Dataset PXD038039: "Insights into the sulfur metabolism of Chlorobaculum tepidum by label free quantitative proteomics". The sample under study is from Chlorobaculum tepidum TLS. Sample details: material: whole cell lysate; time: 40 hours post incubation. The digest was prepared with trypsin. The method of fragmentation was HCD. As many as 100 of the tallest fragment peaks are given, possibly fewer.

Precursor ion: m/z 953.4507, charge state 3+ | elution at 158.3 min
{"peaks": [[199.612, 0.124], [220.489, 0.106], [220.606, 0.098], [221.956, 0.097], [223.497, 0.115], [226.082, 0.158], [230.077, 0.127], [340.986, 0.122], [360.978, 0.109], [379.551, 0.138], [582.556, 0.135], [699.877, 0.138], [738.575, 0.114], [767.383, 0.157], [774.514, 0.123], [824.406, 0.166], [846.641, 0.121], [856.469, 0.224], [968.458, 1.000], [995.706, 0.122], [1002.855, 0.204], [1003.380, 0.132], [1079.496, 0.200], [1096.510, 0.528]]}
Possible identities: {"GDFGADKTLLLDGGDTWQGSGTAFWSR": "60%"}
Measured neutral mass: 2857.330 Da
Marked peaks: 230.077 int. DGG, 767.383 y6, 824.406 y7, 968.458 y9, 1079.496 y10-NH3, 1096.510 y10